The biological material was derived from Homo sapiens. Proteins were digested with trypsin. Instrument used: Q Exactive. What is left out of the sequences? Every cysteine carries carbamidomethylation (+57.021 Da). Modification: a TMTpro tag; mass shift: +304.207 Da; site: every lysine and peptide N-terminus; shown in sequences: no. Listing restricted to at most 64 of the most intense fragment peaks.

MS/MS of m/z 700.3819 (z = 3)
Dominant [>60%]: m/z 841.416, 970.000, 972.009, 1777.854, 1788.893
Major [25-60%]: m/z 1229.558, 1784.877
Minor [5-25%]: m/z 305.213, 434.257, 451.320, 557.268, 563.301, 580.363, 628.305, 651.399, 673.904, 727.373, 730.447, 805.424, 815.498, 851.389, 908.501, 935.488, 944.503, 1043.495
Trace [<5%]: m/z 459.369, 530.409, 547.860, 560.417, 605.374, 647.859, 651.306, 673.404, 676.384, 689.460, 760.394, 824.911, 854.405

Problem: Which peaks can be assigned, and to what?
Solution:
* 305.213 = tag ion
* 434.257 = b1
* 451.320 = y1
* 563.301 = b2
* 580.363 = y2
* 647.859 = y8++
* 651.399 = y3
* 676.384 = b3
* 760.394 = b10++
* 805.424 = b4
* 824.911 = b11++
* 908.501 = y5
* 944.503 = b5-NH3

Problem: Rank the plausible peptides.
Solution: EEIERMVQEAEK
Confidence in the match: 99%